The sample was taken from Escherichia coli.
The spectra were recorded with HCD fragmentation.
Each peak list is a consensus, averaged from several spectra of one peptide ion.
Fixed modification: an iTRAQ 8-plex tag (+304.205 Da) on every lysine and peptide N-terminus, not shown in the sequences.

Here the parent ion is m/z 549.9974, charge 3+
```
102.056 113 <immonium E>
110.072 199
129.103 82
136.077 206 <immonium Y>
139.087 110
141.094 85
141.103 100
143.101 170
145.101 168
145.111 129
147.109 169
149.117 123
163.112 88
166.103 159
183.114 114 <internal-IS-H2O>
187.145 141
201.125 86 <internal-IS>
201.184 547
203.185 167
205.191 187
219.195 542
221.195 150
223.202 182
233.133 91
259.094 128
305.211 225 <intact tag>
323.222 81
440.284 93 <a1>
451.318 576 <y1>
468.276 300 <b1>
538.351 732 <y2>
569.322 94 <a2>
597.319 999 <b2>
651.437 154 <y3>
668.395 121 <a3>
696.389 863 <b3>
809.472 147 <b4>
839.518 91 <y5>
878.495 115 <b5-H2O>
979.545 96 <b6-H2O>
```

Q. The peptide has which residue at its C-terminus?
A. Lysine [K].

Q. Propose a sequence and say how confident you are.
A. YEVISTLSK
Estimated probability: 0.99
Could also be: none

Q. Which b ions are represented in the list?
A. b1, b2, b3 and b4.